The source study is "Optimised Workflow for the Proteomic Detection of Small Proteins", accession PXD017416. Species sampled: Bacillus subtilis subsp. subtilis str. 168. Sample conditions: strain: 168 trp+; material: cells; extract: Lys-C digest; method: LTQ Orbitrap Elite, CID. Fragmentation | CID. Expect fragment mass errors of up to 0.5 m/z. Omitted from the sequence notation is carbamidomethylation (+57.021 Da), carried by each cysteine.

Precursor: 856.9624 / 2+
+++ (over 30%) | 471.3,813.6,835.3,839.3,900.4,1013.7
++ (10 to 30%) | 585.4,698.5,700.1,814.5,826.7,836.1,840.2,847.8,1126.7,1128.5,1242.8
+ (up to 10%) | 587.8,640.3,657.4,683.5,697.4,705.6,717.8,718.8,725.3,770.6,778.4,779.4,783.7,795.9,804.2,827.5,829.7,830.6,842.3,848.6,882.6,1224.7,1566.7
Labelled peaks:
ion	m/z
y(4)	471.3
y(5)	585.4
y(6)	698.5
y(7)	813.6
y(8)	900.4
y(9)	1013.7
y(10)	1126.7
b(10)	1128.5
b(11)	1242.8
b(14)	1566.7
y(11)-H2O 2+	640.3
b(6)-NH3	683.5
b(11)-H2O	1224.7
precursor-H2O 2+	847.8
y(7) 13C	814.5
Rank 1: VDNSK[Carbamyl]ILSDLNPNIK, 50% or [Carbamyl]-VDNSKILSDLNPNIK, 40%
Precursor neutral mass: 1711.910 Da